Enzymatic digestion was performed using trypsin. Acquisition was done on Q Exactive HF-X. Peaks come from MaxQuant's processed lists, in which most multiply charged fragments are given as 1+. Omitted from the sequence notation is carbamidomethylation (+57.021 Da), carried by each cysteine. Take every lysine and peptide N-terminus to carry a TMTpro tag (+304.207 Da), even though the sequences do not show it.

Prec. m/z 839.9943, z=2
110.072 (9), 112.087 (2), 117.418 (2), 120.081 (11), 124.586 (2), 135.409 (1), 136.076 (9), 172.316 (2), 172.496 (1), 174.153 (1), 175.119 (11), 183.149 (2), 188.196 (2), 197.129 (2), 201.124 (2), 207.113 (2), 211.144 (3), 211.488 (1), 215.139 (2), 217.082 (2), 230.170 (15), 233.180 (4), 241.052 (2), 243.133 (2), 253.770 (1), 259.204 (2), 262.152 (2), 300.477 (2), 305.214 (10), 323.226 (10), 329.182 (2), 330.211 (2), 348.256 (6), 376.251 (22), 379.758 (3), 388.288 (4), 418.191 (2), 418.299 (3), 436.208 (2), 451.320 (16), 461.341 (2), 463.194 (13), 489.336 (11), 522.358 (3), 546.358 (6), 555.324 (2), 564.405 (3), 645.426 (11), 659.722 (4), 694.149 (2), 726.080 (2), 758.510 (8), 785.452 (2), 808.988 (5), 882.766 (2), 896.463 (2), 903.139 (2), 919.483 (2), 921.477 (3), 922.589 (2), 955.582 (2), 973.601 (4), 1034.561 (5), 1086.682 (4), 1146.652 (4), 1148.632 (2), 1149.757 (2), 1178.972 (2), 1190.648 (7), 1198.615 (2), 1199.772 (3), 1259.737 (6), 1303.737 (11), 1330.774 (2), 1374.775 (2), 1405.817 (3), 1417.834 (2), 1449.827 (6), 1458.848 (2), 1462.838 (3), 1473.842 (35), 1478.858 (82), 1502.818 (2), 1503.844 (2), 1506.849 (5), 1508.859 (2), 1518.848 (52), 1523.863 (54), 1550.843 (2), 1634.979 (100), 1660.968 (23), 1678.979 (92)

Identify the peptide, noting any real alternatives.
ALGVLSQLIW[Dioxidation]SR
Conf.: 0.90
Alternatives: nothing close

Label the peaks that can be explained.
m/z 175.119: y1
m/z 262.152: y2
m/z 921.477: y7
m/z 1034.561: y8
m/z 1190.648: y10
m/z 1303.737: y11
m/z 376.251: b1
m/z 489.336: b2
m/z 546.358: b3
m/z 645.426: b4
m/z 758.510: b5
m/z 973.601: b7
m/z 1086.682: b8
m/z 1199.772: b9
m/z 1417.834: b10
m/z 463.194: y3-NH3
m/z 955.582: b7-H2O
m/z 348.256: a1
m/z 461.341: a2
m/z 1678.979: precursor
m/z 112.087: immonium R-NH3
m/z 305.214: whole tag

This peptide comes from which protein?
Citrate synthase (CS, A0A9F2Q3X3), residues 432 to 443.

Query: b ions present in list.
b1, b2, b3, b4, b5, b7, b8, b9 and b10.

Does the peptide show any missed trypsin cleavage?
It has none.

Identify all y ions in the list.
y1, y2, y7, y8, y10 and y11.